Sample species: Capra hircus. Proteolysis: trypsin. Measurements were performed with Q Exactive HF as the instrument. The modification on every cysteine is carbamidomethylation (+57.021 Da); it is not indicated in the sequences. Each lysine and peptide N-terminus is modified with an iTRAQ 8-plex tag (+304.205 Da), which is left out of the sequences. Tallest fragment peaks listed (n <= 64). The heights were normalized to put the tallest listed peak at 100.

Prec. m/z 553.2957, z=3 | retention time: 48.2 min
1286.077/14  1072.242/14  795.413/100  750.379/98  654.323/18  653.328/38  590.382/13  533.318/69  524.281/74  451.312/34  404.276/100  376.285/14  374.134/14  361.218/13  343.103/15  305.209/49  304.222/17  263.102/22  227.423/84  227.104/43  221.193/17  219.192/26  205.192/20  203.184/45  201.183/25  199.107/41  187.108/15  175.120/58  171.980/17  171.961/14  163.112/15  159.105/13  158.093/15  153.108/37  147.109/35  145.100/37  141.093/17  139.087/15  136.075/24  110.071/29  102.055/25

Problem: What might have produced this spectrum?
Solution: VEFDLPEYSVR, 99%

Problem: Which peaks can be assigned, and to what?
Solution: 404.28 (b1) | 795.41 (b4) | 750.38 (y6) | 524.28 (y4) | 533.32 (b2) | 175.12 (y1) | 305.21 (cleaved tag) | 227.10 (internal-PE) | 199.11 (internal-PE-28) | 653.33 (y5) | 102.06 (immonium E) | 136.08 (immonium Y) | 263.10 (internal-FD) | 158.09 (y1-17) | 187.11 (internal-SV) | 376.29 (a1) | 361.22 (y3)

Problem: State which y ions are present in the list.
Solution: y1, y3, y4, y5 and y6.

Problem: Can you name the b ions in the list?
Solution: b1, b2 and b4.

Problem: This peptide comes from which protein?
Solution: Sorting nexin-30 (SNX30, A0A452DQ61), residues 120 to 130.

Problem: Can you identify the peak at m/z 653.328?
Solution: At m/z 653.328: y5, corresponding to the last 5 residues (EYSVR), charge 1+.